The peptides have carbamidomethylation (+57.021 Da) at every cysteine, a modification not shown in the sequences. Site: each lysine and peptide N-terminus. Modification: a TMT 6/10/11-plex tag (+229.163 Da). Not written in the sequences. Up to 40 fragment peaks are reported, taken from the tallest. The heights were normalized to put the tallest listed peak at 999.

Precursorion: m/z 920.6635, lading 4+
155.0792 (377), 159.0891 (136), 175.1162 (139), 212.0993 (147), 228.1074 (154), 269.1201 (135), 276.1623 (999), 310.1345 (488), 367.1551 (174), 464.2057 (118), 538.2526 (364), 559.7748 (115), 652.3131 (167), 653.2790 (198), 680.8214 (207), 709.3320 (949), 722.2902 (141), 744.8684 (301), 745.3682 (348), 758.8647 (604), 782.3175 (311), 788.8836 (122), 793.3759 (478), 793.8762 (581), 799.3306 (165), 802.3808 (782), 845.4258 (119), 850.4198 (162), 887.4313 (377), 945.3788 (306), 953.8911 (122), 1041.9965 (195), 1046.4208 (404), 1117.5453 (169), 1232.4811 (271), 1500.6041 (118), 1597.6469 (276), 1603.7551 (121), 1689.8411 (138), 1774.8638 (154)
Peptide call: ERGWSGNTWGGVSIGPPDPGPNGETYEDFDTR - 90%
Modified residues: only the fixed ones | Formula: C158[13C]4H232N43[15N]O55 | Theoretical neutral mass: 3678.6814 Da | From protein: Small ribosomal subunit protein uS5m (Mrps5, Q99N87) | Location: 192-223 | Taxon: Mus musculus | Neutral mass: 3678.625 Da | Stretches of unproven order: E1-S5, G6-T8, I14-G15, P16-D18, P21-N22, G23-E24, F29-D30
Peaks accounted for:
155.0792 (377) (int(GP)), 159.0891 (136) (immonium W), 175.1162 (139) (y1), 212.0993 (147) (int(PN)), 228.1074 (154) (?), 269.1201 (135) (int(GPN)), 276.1623 (999) (y2), 310.1345 (488) (int(PPD)), 367.1551 (174) (int(GPPD)), 464.2057 (118) (int(PPDPG)), 538.2526 (364) (y4), 559.7748 (115) (?), 652.3131 (167) (b9 2+), 653.2790 (198) (y5), 680.8214 (207) (b10 2+), 709.3320 (949) (b11 2+), 722.2902 (141) (y12 2+), 744.8684 (301) (?), 745.3682 (348) (?), 758.8647 (604) (b12 2+), 782.3175 (311) (y6), 788.8836 (122) (?), 793.3759 (478) (b13-H2O 2+), 793.8762 (581) (b13-H2O 2+ M+1), 799.3306 (165) (y14 2+), 802.3808 (782) (b13 2+), 845.4258 (119) (b5), 850.4198 (162) (?), 887.4313 (377) (b15 2+), 945.3788 (306) (y7), 953.8911 (122) (y17 2+), 1041.9965 (195) (b18 2+), 1046.4208 (404) (y8), 1117.5453 (169) (b8), 1232.4811 (271) (y10), 1500.6041 (118) (y13), 1597.6469 (276) (y14), 1603.7551 (121) (b13), 1689.8411 (138) (?), 1774.8638 (154) (?)

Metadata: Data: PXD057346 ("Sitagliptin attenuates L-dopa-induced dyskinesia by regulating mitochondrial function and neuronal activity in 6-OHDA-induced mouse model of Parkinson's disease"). Source organism: Mus musculus. Experimental condition: run type: fraction series; material: striatum; mixed conditions: vehicle + L-dopa and sitagliptin + L-dopa; fraction: fraction 11. The proteins had been digested by trypsin. Measured on Orbitrap Exploris 240 (HCD).